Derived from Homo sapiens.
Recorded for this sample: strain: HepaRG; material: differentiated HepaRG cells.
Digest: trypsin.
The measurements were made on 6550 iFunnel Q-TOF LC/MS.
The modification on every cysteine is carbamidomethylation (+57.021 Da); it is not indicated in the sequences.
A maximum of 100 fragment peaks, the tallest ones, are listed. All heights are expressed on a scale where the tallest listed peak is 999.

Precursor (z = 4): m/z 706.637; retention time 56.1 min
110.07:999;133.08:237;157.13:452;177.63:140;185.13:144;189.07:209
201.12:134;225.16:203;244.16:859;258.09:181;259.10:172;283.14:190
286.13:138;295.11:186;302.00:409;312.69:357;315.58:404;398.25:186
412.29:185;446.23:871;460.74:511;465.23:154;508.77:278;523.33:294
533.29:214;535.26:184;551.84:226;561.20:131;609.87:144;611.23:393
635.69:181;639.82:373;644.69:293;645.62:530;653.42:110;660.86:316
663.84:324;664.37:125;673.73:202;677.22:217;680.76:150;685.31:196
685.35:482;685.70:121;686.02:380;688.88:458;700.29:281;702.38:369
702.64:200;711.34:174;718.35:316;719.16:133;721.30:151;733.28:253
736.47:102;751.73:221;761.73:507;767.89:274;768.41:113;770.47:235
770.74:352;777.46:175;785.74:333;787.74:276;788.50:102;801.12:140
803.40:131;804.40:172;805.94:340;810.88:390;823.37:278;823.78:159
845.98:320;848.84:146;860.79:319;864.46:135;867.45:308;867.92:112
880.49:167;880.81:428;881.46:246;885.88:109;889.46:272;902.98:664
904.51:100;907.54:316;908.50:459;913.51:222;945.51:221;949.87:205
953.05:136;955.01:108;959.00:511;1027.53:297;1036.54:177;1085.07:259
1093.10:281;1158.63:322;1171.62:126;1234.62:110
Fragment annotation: -
Peptide call: not identified